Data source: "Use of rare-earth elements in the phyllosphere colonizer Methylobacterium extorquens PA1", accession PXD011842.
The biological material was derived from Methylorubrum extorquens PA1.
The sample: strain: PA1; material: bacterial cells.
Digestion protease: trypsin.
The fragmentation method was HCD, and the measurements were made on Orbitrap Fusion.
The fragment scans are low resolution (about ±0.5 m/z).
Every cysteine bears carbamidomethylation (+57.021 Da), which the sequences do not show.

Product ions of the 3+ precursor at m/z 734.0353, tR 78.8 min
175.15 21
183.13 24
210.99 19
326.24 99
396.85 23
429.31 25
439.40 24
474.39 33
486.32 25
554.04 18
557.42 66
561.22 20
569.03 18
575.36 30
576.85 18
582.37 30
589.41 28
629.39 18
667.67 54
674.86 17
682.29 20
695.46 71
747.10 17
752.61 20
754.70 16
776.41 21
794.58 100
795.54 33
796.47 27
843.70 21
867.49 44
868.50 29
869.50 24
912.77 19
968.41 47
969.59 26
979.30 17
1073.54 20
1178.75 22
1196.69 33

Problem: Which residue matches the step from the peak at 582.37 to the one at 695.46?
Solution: For a gap of 113.09, the match is leucine or isoleucine (L/I), with residue mass 113.08.

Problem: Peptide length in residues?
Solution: It contains 21 residues.

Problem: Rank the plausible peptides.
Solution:
1) SAGGHATLVPLDLTDYDAIDR (99%)

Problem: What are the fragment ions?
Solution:
b(9): 794.58
b(8): 695.46
b(14)²⁺: 667.67
y(8): 968.41
y(7): 867.49
b(9) M+1: 795.54
y(4): 474.39
y(10): 1196.69
b(7): 582.37
y(7) M+1: 868.50
y(5): 589.41
y(8) M+1: 969.59
b(9)-H2O: 776.41
y(1): 175.15
y(6): 752.61

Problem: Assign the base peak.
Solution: m/z: 794.58 | Ion: b(9) | Description: the first 9 residues (SAGGHATLV), charge 1+